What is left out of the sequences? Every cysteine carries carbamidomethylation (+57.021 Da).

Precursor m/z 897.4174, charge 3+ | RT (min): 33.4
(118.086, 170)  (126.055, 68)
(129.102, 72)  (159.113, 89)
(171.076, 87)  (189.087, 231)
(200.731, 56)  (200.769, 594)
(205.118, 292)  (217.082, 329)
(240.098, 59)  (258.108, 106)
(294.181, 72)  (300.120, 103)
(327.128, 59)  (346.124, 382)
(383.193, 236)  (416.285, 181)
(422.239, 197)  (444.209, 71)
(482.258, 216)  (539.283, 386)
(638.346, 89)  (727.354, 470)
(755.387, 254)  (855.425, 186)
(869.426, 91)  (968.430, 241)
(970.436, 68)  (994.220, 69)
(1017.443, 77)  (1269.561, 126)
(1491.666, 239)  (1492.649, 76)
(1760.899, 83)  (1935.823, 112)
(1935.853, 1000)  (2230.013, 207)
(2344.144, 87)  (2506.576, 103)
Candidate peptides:
  SEEVGESGSKVDRPEGYEPPVQESV	toss-up
Precursor neutral mass: 2689.230 Da
Fragment annotation: 118.086: y1; 189.087: a2; 205.118: y2; 217.082: b2; 294.181: int(PPV); 346.124: b3; 422.239: int(PPVQ); 444.209: y4-H2O; 755.387: y7; 968.430: b18++; 1935.853: b18

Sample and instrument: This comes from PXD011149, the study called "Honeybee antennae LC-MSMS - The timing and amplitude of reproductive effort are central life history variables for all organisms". The sample was prepared from Apis mellifera. Digestion: trypsin. The instrument used was Q Exactive.